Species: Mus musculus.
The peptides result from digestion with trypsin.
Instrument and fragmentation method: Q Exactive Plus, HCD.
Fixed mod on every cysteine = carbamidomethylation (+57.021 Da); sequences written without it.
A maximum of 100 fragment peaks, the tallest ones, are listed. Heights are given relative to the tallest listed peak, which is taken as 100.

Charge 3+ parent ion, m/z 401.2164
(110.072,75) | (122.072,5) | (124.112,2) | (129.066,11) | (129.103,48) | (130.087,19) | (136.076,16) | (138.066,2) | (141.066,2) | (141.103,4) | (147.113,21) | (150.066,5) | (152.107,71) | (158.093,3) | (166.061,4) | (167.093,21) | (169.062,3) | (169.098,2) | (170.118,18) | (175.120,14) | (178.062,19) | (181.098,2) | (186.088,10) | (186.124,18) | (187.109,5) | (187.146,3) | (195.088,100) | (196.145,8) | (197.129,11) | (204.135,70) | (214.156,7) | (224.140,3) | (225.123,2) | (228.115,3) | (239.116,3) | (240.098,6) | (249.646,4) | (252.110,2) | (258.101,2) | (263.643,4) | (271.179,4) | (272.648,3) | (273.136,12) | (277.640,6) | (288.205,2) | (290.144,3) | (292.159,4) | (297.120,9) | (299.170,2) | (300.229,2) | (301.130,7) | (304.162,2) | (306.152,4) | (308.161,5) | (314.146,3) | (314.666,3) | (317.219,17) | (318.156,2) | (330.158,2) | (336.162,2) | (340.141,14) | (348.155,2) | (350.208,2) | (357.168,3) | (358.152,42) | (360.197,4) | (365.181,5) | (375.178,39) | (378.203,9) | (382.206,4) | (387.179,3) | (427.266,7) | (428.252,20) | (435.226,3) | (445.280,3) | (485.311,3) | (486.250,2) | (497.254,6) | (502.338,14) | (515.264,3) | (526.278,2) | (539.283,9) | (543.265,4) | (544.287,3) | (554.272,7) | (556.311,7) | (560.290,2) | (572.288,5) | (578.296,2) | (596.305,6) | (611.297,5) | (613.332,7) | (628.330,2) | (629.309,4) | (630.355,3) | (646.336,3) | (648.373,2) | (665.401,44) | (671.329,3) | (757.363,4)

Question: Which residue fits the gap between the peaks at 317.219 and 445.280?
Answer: A difference of 128.061 is observed; it matches glutamine (Q), residue mass 128.059.

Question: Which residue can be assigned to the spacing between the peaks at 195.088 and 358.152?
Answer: The distance between the peaks is 163.064, which fits the residue mass of tyrosine (Y), 163.063.

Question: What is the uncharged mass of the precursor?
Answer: The calculation (m/z − 1.00728) × 3 returns 1200.627 Da.

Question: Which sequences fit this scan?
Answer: GHYK[hydroxyisobutyryl]GQQIGK
Estimated confidence: probable, 90%
Runners-up: none found

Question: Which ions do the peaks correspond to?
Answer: [(147.113, "y1"), (204.135, "y2"), (317.219, "y3"), (445.280, "y4"), (630.355, "y6"), (195.088, "b2"), (358.152, "b3"), (572.288, "b4"), (629.309, "b5"), (757.363, "b6"), (129.103, "y1-H2O"), (130.087, "y1-NH3"), (186.124, "y2-H2O"), (187.109, "y2-NH3"), (427.266, "y4-H2O"), (428.252, "y4-NH3"), (556.311, "y5-NH3"), (613.332, "y6-NH3"), (340.141, "b3-H2O"), (554.272, "b4-H2O"), (277.640, "b4-H2O(2+)"), (611.297, "b5-H2O"), (306.152, "b5-H2O(2+)"), (167.093, "a2"), (330.158, "a3"), (544.287, "a4"), (158.093, "internal GQ-CO"), (186.088, "internal GQ"), (273.136, "internal HY-CO"), (299.170, "internal QIG"), (301.130, "internal HY"), (314.146, "internal GQQ"), (350.208, "internal YK[hydroxyisobutyryl]-CO"), (378.203, "internal YK[hydroxyisobutyryl]"), (435.226, "internal YK[hydroxyisobutyryl]G"), (515.264, "internal HYK[hydroxyisobutyryl]"), (110.072, "H immonium"), (136.076, "Y immonium")]

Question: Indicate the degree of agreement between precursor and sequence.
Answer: With a calculated m/z of 401.2156, the error comes to +1.9 ppm.